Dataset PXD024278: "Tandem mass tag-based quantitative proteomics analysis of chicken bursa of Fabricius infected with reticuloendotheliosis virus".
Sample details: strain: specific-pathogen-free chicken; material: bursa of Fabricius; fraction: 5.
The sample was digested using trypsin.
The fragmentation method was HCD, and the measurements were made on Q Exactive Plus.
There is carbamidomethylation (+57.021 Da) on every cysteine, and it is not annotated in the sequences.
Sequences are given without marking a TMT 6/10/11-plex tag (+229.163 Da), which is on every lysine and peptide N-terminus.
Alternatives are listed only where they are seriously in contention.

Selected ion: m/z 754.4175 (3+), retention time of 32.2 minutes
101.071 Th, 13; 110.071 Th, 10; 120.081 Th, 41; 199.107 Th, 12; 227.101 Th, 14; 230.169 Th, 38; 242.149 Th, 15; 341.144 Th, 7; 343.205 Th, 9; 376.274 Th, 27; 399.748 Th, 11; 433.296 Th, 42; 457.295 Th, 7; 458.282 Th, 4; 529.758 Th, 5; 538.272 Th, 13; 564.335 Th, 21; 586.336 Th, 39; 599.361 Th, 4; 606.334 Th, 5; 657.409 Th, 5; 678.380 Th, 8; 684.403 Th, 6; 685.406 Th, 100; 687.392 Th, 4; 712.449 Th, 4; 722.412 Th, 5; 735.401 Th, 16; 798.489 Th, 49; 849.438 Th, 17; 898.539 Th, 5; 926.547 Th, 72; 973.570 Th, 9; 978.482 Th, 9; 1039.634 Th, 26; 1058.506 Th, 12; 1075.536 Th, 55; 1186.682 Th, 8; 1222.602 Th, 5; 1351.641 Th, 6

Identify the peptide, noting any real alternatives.
NLEVIQLFPENGNMGK (99%)

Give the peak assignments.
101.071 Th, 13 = Q immonium; 110.071 Th, 10 = unassigned; 120.081 Th, 41 = F immonium; 199.107 Th, 12 = int PE-CO; 227.101 Th, 14 = int PE; 230.169 Th, 38 = intact tag; 242.149 Th, 15 = int IQ; 341.144 Th, 7 = int PEN; 343.205 Th, 9 = unassigned; 376.274 Th, 27 = y1; 399.748 Th, 11 = unassigned; 433.296 Th, 42 = y2; 457.295 Th, 7 = b2; 458.282 Th, 4 = unassigned; 529.758 Th, 5 = y8-NH3++; 538.272 Th, 13 = y8++; 564.335 Th, 21 = y3; 586.336 Th, 39 = b3; 599.361 Th, 4 = unassigned; 606.334 Th, 5 = unassigned; 657.409 Th, 5 = a4; 678.380 Th, 8 = y4; 684.403 Th, 6 = unassigned; 685.406 Th, 100 = b4; 687.392 Th, 4 = unassigned; 712.449 Th, 4 = unassigned; 722.412 Th, 5 = unassigned; 735.401 Th, 16 = y5; 798.489 Th, 49 = b5; 849.438 Th, 17 = y6; 898.539 Th, 5 = unassigned; 926.547 Th, 72 = b6; 973.570 Th, 9 = unassigned; 978.482 Th, 9 = y7; 1039.634 Th, 26 = b7; 1058.506 Th, 12 = y8-NH3; 1075.536 Th, 55 = y8; 1186.682 Th, 8 = unassigned; 1222.602 Th, 5 = y9; 1351.641 Th, 6 = unassigned

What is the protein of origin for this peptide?
Apoptosis-inducing factor 1, mitochondrial (AIFM1, A0A8V0YWM3), residues 342 to 357 (not unique: other genes encoding it, 2).

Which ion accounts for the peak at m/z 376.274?
The m/z 376.274 peak is y1, meaning the last residue (K), charge 1+.